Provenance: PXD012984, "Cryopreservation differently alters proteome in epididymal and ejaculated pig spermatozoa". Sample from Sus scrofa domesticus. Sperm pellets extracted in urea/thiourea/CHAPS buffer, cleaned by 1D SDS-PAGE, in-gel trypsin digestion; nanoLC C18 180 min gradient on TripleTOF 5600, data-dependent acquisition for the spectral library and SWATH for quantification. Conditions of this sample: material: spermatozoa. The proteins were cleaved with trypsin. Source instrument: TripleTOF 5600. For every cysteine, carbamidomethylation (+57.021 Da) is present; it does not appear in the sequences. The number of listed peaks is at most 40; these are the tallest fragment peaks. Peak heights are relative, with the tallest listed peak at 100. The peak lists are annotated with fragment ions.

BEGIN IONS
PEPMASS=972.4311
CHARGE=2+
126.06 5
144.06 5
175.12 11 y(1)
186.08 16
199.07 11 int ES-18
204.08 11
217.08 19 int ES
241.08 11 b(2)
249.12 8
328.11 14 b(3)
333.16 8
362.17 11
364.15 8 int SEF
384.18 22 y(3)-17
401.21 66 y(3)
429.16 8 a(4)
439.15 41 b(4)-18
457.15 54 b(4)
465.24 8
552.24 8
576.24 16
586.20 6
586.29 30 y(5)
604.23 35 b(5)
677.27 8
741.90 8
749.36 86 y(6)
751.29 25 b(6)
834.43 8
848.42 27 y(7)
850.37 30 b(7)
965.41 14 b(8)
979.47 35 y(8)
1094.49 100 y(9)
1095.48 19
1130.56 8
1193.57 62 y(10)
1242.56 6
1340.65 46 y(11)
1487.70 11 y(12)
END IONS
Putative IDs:
#1 (-17.03)-QESEFFVDMVYGQPER	0.99
Modifications: cyclisation to pyroglutamate on the N-terminus; Formula: C87H122N20O29S; Monoisotopic mass: 1942.8407 Da; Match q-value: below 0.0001; Stretches of unproven order: Q1-E2, G12-Q13, P14-E15